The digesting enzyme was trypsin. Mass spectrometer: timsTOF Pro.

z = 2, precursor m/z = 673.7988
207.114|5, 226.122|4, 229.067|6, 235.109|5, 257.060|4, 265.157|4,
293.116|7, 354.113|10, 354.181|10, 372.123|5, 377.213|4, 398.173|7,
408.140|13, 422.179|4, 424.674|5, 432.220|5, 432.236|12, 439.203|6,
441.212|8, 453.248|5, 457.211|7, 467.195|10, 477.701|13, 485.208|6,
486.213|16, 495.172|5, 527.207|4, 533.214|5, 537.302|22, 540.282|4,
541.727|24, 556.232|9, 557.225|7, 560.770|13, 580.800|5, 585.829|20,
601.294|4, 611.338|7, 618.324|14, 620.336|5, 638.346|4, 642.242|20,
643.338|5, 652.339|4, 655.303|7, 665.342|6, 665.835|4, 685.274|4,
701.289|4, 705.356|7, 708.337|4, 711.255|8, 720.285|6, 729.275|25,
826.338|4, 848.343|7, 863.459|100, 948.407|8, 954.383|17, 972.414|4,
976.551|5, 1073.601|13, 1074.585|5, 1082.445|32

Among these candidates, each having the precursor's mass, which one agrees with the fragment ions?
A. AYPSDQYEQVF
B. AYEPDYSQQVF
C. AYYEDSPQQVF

Option C: AYYEDSPQQVF.

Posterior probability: 99%
Assigned peaks:
ion	m/z
a(2)	207.114
b(2)	235.109
y(2)	265.157
int. PQQ	354.181
b(3)	398.173
int. YED	408.140
int. SPQQ	441.212
int. PQQV	453.248
int. YEDS	495.172
b(4)	527.207
y(5)-NH3	601.294
y(5)	618.324
b(5)	642.242
y(6)	705.356
b(6)-H2O	711.255
b(6)	729.275
b(7)	826.338
b(8)	954.383
b(9)	1082.445